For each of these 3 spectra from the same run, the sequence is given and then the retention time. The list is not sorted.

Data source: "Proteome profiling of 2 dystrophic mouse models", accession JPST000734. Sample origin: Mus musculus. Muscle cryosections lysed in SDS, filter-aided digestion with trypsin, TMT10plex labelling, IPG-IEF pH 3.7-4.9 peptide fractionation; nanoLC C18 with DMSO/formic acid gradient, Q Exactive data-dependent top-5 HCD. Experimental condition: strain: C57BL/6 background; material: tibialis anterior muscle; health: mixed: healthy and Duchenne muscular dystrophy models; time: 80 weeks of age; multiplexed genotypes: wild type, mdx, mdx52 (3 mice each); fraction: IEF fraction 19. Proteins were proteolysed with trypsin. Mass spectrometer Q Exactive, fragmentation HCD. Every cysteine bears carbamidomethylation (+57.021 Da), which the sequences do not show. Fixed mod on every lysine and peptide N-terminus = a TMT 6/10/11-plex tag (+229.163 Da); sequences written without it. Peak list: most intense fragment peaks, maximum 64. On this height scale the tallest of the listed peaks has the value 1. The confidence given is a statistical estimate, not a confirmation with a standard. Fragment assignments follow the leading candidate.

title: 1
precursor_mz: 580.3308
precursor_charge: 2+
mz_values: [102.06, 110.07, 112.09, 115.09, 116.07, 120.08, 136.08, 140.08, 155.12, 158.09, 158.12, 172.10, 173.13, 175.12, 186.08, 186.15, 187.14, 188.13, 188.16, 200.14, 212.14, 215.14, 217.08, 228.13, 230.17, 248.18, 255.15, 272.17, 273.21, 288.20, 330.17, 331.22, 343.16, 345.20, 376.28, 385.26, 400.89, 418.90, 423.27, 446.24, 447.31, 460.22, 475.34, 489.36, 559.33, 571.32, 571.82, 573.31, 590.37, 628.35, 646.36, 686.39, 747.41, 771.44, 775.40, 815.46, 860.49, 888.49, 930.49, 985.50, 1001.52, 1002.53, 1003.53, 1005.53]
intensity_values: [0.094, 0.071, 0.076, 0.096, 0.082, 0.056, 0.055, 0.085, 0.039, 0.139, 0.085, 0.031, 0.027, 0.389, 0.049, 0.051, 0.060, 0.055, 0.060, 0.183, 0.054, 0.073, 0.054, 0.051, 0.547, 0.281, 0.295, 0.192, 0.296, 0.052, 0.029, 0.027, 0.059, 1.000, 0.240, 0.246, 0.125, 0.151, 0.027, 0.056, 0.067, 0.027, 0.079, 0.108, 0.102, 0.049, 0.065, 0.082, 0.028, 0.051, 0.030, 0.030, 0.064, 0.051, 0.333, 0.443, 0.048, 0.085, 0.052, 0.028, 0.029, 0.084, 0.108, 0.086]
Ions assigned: {"y1 +R": 175.12, "y2 +P": 272.17, "y3 +I": 385.26, "y7": 815.46, "b1 +N(deam)": 345.20, "b2 +T": 446.24, "b3 +I": 559.33, "b4 +S": 646.36, "b5 +E": 775.40, "b6 +I": 888.49, "y1-NH3": 158.09, "y2-NH3": 255.15, "b4-H2O": 628.35, "a5": 747.41, "a6": 860.49, "p-H2O++": 571.32, "TI-CO internal": 187.14, "TI internal": 215.14, "SE internal": 217.08, "ISE internal": 330.17, "immonium E": 102.06, "immonium R-NH3": 112.09, "tag ion": 230.17, "p-H2O++ 13C": 571.82}
Matches:
- N(deam)TISEIPR: 0.99
Retention time: 35.3 min

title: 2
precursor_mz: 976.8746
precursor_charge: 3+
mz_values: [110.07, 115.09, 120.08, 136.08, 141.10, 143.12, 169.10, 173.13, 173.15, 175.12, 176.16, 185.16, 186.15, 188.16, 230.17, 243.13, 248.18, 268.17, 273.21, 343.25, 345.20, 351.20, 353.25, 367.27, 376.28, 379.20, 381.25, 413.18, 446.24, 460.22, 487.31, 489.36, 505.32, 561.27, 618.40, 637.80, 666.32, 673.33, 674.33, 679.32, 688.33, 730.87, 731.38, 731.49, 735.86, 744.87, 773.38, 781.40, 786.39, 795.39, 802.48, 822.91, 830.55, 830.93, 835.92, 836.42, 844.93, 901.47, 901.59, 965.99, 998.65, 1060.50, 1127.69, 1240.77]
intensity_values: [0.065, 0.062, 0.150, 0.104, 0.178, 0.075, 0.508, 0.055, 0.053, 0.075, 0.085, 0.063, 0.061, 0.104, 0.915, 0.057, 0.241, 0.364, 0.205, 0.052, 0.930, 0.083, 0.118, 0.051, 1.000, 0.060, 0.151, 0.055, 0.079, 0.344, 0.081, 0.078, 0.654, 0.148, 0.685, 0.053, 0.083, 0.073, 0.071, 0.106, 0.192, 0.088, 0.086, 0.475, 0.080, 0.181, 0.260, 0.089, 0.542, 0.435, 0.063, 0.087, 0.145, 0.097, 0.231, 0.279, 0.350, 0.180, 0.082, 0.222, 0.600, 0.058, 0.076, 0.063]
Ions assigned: {"y1 +K": 376.28, "y2 +E": 505.32, "y3 +I": 618.40, "y4 +I": 731.49, "y5 +V": 830.55, "y6 +A": 901.59, "y7 +P": 998.65, "y8 +E": 1127.69, "y9 +L": 1240.77, "b1 +N(deam)": 345.20, "b2 +D": 460.22, "b5 +GGV": 673.33, "b10++": 637.80, "b11++ +T": 688.33, "b12++ +L": 744.87, "b13++ +T": 795.39, "b14++ +V": 844.93, "b15++ +L": 901.47, "b16++ +E": 965.99, "y2-H2O": 487.31, "b11-H2O++": 679.32, "b12-H2O++": 735.86, "b13-H2O++": 786.39, "b14-H2O++": 835.92, "b14-NH3++": 836.42, "PA-CO internal": 141.10, "PA internal": 169.10, "LE internal": 243.13, "PAV internal": 268.17, "PAVI internal": 381.25, "tag ion": 230.17}
Matches:
- N(deam)DGGVRENMATLTVLEPAVIIEK: 0.99
Retention time: 57.8 min

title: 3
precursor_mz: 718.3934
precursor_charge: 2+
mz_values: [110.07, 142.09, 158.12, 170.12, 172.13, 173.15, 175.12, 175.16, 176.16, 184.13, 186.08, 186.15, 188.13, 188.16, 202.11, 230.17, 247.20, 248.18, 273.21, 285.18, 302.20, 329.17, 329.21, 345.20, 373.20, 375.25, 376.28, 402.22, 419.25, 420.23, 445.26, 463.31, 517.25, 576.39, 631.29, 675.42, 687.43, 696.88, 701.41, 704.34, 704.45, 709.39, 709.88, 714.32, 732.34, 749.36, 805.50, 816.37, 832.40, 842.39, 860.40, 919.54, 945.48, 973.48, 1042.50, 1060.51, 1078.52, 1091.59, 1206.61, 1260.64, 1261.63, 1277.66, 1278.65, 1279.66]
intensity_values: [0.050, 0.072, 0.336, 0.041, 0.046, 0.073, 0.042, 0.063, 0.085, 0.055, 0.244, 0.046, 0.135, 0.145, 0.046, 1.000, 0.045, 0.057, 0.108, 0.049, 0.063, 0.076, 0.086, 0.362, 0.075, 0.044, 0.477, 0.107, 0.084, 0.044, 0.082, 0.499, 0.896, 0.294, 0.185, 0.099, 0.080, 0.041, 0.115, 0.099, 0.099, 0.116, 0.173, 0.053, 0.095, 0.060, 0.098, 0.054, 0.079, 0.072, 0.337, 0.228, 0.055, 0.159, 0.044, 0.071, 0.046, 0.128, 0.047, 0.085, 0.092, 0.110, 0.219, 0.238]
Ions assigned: {"y1 +K": 376.28, "y2 +S": 463.31, "y3 +L": 576.39, "y4 +Q": 704.45, "y5 +T": 805.50, "y6 +N": 919.54, "y8 +GN(deam)": 1091.59, "b1 +D": 345.20, "b2 +G": 402.22, "b3 +N(deam)": 517.25, "b4 +N": 631.29, "b5 +T": 732.34, "b6 +Q": 860.40, "b7 +L": 973.48, "b8 +S": 1060.51, "y4-NH3": 687.43, "b5-H2O": 714.32, "b6-H2O": 842.39, "b8-H2O": 1042.50, "a5": 704.34, "a6": 832.40, "a7": 945.48, "p-H2O++": 709.39, "p-NH3++": 709.88, "tag ion": 230.17}
Matches:
- DGN(deam)NTQLSK: 0.99
Retention time: 23.9 min